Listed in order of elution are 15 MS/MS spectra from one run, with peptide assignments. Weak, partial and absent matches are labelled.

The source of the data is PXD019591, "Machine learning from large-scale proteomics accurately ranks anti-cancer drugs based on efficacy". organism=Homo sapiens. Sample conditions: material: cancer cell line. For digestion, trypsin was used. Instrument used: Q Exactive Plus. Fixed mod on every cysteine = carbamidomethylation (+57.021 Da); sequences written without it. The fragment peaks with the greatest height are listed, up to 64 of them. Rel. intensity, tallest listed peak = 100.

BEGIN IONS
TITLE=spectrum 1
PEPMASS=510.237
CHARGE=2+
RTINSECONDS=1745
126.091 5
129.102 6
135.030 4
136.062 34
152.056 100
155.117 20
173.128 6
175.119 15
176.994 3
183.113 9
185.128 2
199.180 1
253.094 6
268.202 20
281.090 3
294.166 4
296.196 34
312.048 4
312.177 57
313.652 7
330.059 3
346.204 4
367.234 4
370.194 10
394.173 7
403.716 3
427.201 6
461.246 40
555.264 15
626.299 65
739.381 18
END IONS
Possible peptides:
1. S[+79.9663]LIAQDHR: 0.99
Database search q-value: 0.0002
Peak annotations:
y1	175.119
y2	312.177
y3	427.201
y4	555.264
y5	626.299
y5²⁺	313.652
y6	739.381
y6²⁺	370.194
b2	281.090
b3	394.173
y2-H2O	294.166
b2-H3PO4	183.113
b3-H3PO4	296.196
b4-H3PO4	367.234
a2	253.094
precursor-H3PO4²⁺	461.246
int. IA	185.128

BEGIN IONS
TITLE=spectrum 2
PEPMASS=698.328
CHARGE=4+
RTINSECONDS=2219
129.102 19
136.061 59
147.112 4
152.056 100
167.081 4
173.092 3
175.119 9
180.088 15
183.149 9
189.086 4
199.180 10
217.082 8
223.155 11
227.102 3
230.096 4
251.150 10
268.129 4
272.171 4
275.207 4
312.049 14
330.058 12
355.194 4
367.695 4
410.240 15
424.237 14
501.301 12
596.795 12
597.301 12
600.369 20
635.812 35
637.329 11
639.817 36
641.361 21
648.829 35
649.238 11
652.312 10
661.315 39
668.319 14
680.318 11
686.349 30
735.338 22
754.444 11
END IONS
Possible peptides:
1. HIKEEPLSEEEPCTSTAIAS[+79.9663]PEKK: 0.90
Peak annotations:
y1	147.112
y2	275.207
y4	501.301
y13²⁺	735.338
b2	251.150
b5	637.329
b6²⁺	367.695
b7²⁺	424.237
b10²⁺	596.795
b11²⁺	661.315
y1-H2O	129.102
y6-H3PO4	641.361
y7-H3PO4	754.444
y13-H3PO4²⁺	686.349
b11-H2O²⁺	652.312
a2	223.155
b10²⁺ 13C	597.301

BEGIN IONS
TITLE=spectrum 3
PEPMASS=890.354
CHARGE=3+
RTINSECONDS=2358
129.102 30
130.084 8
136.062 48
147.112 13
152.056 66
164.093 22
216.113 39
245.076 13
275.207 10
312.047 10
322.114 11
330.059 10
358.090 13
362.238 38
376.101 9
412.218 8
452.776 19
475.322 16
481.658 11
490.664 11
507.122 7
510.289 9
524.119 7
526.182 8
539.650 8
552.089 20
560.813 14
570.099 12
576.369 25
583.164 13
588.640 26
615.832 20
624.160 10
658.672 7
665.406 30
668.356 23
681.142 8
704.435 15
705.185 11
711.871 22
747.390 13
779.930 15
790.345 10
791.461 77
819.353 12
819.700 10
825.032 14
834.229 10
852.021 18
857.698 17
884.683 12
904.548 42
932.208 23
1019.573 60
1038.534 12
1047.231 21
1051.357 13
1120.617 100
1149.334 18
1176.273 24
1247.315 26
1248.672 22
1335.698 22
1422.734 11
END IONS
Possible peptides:
1. DS[+79.9663]HSS[+79.9663]EEDEASSQTDLSQTISKK: 0.55
2. DSHS[+79.9663]S[+79.9663]EEDEASSQTDLSQTISKK: 0.35
3. DS[+79.9663]HS[+79.9663]SEEDEASSQTDLSQTISKK: 0.05
Same sequence; the site is what is uncertain.
Peak annotations, assuming the first:
y1	147.112
y2	275.207
y3	362.238
y4	475.322
y5	576.369
y6	704.435
y7	791.461
y8	904.548
y8²⁺	452.776
y9	1019.573
y9²⁺	510.289
y10	1120.617
y10²⁺	560.813
y11	1248.672
y12	1335.698
y12²⁺	668.356
y13	1422.734
y13²⁺	711.871
y14²⁺	747.390
b4	507.122
b7	932.208
b8	1047.231
b8²⁺	524.119
b9	1176.273
b9²⁺	588.640
b10	1247.315
b10²⁺	624.160
y1-H2O	129.102
y1-NH3	130.084
y11-H2O²⁺	615.832
b3-H3PO4	322.114
b6-H3PO4	705.185
b7-H3PO4	834.229
b9-H3PO4²⁺	539.650
b10-H3PO4	1149.334
b11-H2O²⁺	658.672
precursor-H3PO4³⁺	857.698
precursor-NH3³⁺	884.683
int. ED	245.076

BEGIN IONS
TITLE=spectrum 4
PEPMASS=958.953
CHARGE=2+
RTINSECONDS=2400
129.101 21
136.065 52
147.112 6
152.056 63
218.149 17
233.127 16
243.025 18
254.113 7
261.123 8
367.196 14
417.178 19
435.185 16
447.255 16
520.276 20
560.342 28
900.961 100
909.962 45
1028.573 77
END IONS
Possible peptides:
1. YPSSISSS[+79.9663]PQKDLTQAK: 0.65
2. YPSSIS[+79.9663]SSPQKDLTQAK: 0.10
3. YPSSISS[+79.9663]SPQKDLTQAK: 0.10
Same sequence; the site is what is uncertain.
Peak annotations, assuming the first:
y1	147.112
y2	218.149
y4	447.255
y5	560.342
y9	1028.573
b2	261.123
b4	435.185
y1-H2O	129.101
b4-H2O	417.178
a2	233.127
precursor-H3PO4²⁺	909.962

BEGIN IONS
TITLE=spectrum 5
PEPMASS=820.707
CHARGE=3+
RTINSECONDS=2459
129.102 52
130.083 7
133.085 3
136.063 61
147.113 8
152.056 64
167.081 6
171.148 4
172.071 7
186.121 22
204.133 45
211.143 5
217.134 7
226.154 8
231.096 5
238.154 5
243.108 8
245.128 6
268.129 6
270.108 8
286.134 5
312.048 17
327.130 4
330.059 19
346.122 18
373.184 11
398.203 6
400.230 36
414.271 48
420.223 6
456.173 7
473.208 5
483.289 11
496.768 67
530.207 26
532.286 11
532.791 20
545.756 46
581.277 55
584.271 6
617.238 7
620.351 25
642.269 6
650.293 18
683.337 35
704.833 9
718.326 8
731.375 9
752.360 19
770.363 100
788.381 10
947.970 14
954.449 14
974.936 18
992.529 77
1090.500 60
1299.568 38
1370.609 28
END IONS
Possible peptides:
1. KPGDGEVSPSTEDAPFQHS[+79.9663]PLGK: 0.99
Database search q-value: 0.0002
Peak annotations:
y1	147.113
y2	204.133
y4	414.271
y5	581.277
y6	718.326
y9	1090.500
y9²⁺	545.756
b2	226.154
b4	398.203
b6	584.271
b7	683.337
b8	770.363
b10	954.449
b13	1299.568
b13²⁺	650.293
b14	1370.609
y1-H2O	129.102
y5-H3PO4	483.289
y6-H3PO4	620.351
y9-H3PO4	992.529
y9-H3PO4²⁺	496.768
y10-H3PO4²⁺	532.286
y13-H3PO4²⁺	704.833
b3-H2O²⁺	133.085
b8-H2O	752.360
b19-H3PO4²⁺	974.936
int. PL	211.143
int. PF-CO	217.134
int. TE	231.096
int. PF	245.128
int. PGD	270.108
int. PGDG	327.130
int. TED	346.122
int. PFQ	373.184
int. PGDGE	456.173
int. PSTED	530.207

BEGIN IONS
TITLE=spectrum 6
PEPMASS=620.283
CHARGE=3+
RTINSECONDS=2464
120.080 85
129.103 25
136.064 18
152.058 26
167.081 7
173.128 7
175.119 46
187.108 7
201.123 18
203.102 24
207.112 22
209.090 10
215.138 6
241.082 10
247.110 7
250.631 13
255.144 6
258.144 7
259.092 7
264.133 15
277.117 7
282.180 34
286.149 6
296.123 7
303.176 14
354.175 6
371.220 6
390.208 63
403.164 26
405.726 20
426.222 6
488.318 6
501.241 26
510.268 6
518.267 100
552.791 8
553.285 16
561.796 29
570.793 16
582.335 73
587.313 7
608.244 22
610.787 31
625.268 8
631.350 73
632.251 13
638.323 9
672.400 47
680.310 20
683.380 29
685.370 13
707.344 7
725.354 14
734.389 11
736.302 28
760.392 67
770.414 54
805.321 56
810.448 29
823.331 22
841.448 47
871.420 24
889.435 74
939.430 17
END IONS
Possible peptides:
1. KGS[+79.9663]PSAQSFEELQSQR: 0.85
2. KGSPS[+79.9663]AQSFEELQSQR: 0.10
Same sequence; the site is what is uncertain.
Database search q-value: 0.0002
Peak annotations, assuming the first:
y1	175.119
y2	303.176
y3	390.208
y4	518.267
y5	631.350
y6	760.392
y7	889.435
b6	608.244
b7	736.302
b8	823.331
y2-NH3	286.149
y4-NH3	501.241
y4-H2O²⁺	250.631
y7-H2O	871.420
b3-H3PO4	255.144
b6-H3PO4	510.268
b7-H3PO4	638.323
b8-H3PO4	725.354
b8-H2O	805.321
b8-H2O²⁺	403.164
int. EE-H2O	241.082
int. EE	259.092
int. FE	277.117
F immonium	120.080

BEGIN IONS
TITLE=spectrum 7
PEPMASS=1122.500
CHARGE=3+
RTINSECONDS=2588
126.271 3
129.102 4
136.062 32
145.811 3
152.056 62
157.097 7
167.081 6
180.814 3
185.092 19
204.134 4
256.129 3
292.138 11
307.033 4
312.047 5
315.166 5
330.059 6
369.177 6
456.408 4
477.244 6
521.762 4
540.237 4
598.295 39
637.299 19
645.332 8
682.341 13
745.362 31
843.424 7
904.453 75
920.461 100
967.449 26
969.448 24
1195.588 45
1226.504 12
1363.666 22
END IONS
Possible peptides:
1. [+42.0106]-AAPSPSGGGGSGGGSGSGTPGPVGS[+79.9663]PAPGHPAVSSMQGK: 0.90
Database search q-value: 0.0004
Peak annotations:
y2	204.134
y6	637.299
y9	904.453
y12	1195.588
y12²⁺	598.295
y14	1363.666
y14²⁺	682.341
y20²⁺	969.448
b2	185.092
b4	369.177
y1-H2O	129.102
y3-NH3	315.166
y16-H3PO4²⁺	745.362
y18-H3PO4²⁺	843.424
y20-H3PO4²⁺	920.461
b2-H2O	167.081
a2	157.097
int. APS	256.129
int. PGH	292.138

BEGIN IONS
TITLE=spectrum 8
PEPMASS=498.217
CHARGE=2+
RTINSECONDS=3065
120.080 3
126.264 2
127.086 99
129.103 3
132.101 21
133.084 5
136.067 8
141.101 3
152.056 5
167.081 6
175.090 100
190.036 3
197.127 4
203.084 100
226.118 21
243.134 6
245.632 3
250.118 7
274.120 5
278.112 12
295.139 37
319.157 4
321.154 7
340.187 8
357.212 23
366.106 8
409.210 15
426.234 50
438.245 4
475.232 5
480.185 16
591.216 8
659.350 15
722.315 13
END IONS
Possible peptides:
1. AMAPTS[+79.9663]PQI: 0.90
2. AMAPT[+79.9663]SPQI: 0.05
Same sequence; the site is what is uncertain.
Peak annotations, assuming the first:
y1	132.101
y3	357.212
y6	722.315
b2	203.084
b3	274.120
y2-NH3	243.134
y3-NH3	340.187
y4-H3PO4	426.234
a2	175.090
int. PQ	226.118
int. PTS[+79.9663]	366.106
int. PTS[+79.9663]PQ	591.216

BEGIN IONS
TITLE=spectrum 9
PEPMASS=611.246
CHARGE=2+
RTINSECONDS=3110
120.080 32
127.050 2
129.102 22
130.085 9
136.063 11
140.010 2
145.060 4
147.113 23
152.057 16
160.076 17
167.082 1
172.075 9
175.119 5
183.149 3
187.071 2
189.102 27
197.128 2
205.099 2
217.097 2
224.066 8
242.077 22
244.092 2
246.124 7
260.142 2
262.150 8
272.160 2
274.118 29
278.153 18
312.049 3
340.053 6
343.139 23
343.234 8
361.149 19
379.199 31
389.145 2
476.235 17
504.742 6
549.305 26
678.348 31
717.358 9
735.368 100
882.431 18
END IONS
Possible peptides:
1. DGS[+79.9663]FGEGLTMK: 0.99
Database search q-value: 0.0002
Peak annotations:
y1	147.113
y2	278.153
y3	379.199
y5	549.305
y6	678.348
y7	735.368
y8	882.431
b3	340.053
y1-H2O	129.102
y1-NH3	130.085
y2-H2O	260.142
y7-H2O	717.358
y9-H3PO4²⁺	476.235
y10-H3PO4²⁺	504.742
b3-H3PO4	242.077
b4-H3PO4	389.145
a2	145.060
int. GE	187.071
int. GEG	244.092
int. GLT	272.160
F immonium	120.080

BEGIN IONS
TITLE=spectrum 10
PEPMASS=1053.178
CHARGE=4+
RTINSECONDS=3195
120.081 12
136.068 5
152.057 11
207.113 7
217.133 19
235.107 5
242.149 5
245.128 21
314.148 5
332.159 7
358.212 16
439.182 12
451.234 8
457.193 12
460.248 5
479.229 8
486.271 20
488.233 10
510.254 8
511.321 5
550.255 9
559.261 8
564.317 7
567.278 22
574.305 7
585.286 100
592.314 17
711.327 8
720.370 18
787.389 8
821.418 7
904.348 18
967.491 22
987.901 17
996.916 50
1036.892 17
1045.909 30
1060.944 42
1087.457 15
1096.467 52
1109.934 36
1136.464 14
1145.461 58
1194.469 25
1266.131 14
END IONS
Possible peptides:
1. FSPFLQTAEDNTQDEVAGAPADHHGPS[+79.9663]DEEQGS[+79.9663]PPEDK: 0.90
Peak annotations:
y4	488.233
y5	585.286
b2	235.107
b3	332.159
b4	479.229
b5	592.314
b6	720.370
b7	821.418
y5-H2O	567.278
y7-H3PO4	711.327
y16-H3PO4²⁺	904.348
y19-H3PO4²⁺	1045.909
y21-H3PO4²⁺	1109.934
y22-H3PO4²⁺	1145.461
b3-H2O	314.148
b5-H2O	574.305
a2	207.113
a4	451.234
a5	564.317
int. PF-CO	217.133
int. LQ	242.149
int. PF	245.128
int. PFL	358.212
int. PPED	439.182
int. PFLQ	486.271
F immonium	120.081

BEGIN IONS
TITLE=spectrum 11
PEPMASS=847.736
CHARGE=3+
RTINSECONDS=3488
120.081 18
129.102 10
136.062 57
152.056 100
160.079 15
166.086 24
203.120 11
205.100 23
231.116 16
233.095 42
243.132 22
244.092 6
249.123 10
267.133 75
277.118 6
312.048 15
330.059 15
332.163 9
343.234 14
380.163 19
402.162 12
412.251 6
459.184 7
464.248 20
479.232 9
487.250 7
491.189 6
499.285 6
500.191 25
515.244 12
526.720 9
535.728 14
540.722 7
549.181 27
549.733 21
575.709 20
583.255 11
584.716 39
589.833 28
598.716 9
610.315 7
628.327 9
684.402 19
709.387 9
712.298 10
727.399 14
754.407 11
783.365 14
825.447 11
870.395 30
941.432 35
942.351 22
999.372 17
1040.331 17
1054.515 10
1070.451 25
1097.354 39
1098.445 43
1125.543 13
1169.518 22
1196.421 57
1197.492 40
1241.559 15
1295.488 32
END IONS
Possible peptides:
1. TDQGILVTNQDACALASSVSS[+79.9663]PVK: 0.75
2. TDQGILVTNQDACALASSVS[+79.9663]SPVK: 0.10
Same sequence; the site is what is uncertain.
Peak annotations, assuming the first:
y3	343.234
y7	783.365
y8	870.395
y9	941.432
y10	1054.515
y11	1125.543
b4	402.162
b5	515.244
b6	628.327
b7	727.399
y1-H2O	129.102
y4-H3PO4	412.251
y5-H3PO4	499.285
b6-H2O	610.315
b7-H2O	709.387
a5	487.250

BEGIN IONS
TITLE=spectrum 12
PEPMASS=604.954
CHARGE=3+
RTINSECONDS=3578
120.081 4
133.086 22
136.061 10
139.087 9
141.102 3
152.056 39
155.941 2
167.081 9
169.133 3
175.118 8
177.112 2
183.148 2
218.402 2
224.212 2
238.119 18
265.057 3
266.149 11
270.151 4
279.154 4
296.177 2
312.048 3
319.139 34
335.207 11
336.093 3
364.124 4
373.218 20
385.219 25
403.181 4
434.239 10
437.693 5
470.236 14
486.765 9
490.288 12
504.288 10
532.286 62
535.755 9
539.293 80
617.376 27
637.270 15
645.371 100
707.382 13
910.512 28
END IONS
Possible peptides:
1. RIDFIPVS[+79.9663]PAPS[+79.9663]PTR: 0.99
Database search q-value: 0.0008
Peak annotations:
y1	175.118
y3	373.218
y5	637.270
y5²⁺	319.139
y7²⁺	403.181
b3	385.219
b4	532.286
b5	645.371
y5-H3PO4	539.293
y5-H3PO4²⁺	270.151
y7-H3PO4	707.382
y8-H3PO4²⁺	437.693
y10-H3PO4²⁺	535.755
b8-H3PO4	910.512
b9-H3PO4²⁺	504.288
a5	617.376
int. S[+79.9663]P	265.057
int. PAP	266.149
int. S[+79.9663]PA	336.093
int. PVS[+79.9663]	364.124
F immonium	120.081

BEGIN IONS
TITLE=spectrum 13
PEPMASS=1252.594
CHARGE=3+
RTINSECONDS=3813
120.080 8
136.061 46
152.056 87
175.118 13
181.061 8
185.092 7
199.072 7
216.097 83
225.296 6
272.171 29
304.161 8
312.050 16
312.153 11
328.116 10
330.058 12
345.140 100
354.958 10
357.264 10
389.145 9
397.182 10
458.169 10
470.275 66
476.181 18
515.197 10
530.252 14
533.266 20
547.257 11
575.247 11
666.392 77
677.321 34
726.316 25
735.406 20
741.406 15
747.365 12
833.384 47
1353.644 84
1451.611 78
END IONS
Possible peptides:
1. SQEMVTGGILGPGNHLLDSPSLTPGEYGDS[+79.9663]PVPTPR: 0.90
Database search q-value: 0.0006
Peak annotations:
y1	175.118
y2	272.171
y4	470.275
y6	666.392
y7	833.384
y13	1451.611
y13²⁺	726.316
b2	216.097
b3	345.140
b4	476.181
b5	575.247
y7-H3PO4	735.406
y13-H3PO4	1353.644
y13-H3PO4²⁺	677.321
b2-NH3	199.072
b3-NH3	328.116
b4-H2O	458.169
int. SP	185.092
int. QEM	389.145

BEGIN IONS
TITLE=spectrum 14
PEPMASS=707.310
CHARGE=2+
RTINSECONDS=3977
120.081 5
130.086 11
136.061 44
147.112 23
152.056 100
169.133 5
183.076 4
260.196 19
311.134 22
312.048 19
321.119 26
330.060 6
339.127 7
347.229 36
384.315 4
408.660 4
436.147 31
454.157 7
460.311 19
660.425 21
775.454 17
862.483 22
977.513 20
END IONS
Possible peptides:
1. [-17.0265]-QASS[+79.9663]DSDSILSLK: 0.50
2. [-17.0265]-QAS[+79.9663]SDSDSILSLK: 0.45
Same sequence; the site is what is uncertain.
Peak annotations, assuming the first:
y1	147.112
y2	260.196
y3	347.229
y4	460.311
y6	660.425
y7	775.454
y8	862.483
y9	977.513
b2	183.076
y1-NH3	130.086
b4-H3PO4	339.127
b5-H3PO4	454.157

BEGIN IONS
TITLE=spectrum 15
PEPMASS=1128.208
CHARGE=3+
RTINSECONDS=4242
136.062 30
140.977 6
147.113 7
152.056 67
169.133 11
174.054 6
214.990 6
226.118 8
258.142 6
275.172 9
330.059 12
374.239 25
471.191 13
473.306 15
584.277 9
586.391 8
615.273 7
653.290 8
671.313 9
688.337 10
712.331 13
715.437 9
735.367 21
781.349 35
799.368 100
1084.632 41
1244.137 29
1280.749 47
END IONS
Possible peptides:
1. SPPM[+15.9949]ELQPPVS[+79.9663]PQQSECNPVGALQELVVQK: 0.70
2. SPPM[+15.9949]ELQPPVSPQQS[+79.9663]ECNPVGALQELVVQK: 0.15
Same sequence; the site is what is uncertain.
Peak annotations, assuming the first:
y1	147.113
y2	275.172
y3	374.239
y4	473.306
y5	586.391
y6	715.437
y10	1084.632
y12	1280.749
b6	671.313
b7	799.368
y2-NH3	258.142
b6-H2O	653.290
b7-CH4SO	735.367
b7-H2O	781.349
int. QP	226.118
int. PPM[+15.9949]E	471.191
int. PPM[+15.9949]EL	584.277
int. PPM[+15.9949]ELQ	712.331